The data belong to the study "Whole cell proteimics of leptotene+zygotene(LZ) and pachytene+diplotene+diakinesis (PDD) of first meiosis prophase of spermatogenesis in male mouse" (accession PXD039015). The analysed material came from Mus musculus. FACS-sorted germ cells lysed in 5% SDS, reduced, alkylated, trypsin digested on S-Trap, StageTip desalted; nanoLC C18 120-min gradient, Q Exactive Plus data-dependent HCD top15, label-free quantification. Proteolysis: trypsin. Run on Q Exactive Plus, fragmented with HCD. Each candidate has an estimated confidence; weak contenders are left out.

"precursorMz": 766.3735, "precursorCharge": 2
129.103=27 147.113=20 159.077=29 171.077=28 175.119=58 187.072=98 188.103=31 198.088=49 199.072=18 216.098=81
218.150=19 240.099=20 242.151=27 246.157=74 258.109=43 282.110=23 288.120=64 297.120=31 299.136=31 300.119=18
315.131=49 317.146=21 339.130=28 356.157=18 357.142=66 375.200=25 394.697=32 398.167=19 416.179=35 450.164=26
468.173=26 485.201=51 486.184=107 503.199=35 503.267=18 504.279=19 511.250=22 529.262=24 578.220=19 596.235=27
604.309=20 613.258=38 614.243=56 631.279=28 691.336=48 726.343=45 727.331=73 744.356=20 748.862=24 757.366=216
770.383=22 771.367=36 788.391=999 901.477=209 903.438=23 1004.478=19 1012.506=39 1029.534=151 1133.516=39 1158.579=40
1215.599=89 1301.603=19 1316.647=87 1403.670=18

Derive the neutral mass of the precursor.
Neutral mass = 2 × (m/z − 1.00728) = 1530.732 Da.

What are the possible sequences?
QSTGEQLPSTQEAR
Posterior probability: 99%

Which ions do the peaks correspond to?
175.12 (y1) | 246.16 (y2) | 375.20 (y3) | 604.31 (y5) | 691.34 (y6) | 788.39 (y7) | 394.70 (y7^2+) | 901.48 (y8) | 1029.53 (y9) | 1158.58 (y10) | 1215.60 (y11) | 1316.65 (y12) | 1403.67 (y13) | 216.10 (b2) | 317.15 (b3) | 744.36 (b7) | 770.38 (y7-18) | 771.37 (y7-17) | 1012.51 (y9-17) | 198.09 (b2-18) | 199.07 (b2-17) | 299.14 (b3-18) | 300.12 (b3-17) | 356.16 (b4-18) | 357.14 (b4-17) | 485.20 (b5-18) | 486.18 (b5-17) | 613.26 (b6-18) | 614.24 (b6-17) | 726.34 (b7-18) | 727.33 (b7-17) | 188.10 (a2) | 757.37 (precursor-18^2+) | 187.07 (internal-GE) | 240.10 (internal-EQ-18) | 242.15 (internal-QL) | 258.11 (internal-EQ) | 288.12 (internal-TGE) | 297.12 (internal-GEQ-18) | 315.13 (internal-GEQ) | 416.18 (internal-TGEQ)
Apparently also in the isolation window: ASLQETHFDSAQAK, 2+, precursor 766.87. Ions: 147.11 (y1) | 159.08 (b2) | 218.15 (y2) | 504.28 (y5) | 529.26 (b5) | 903.44 (y8) | 1004.48 (y9)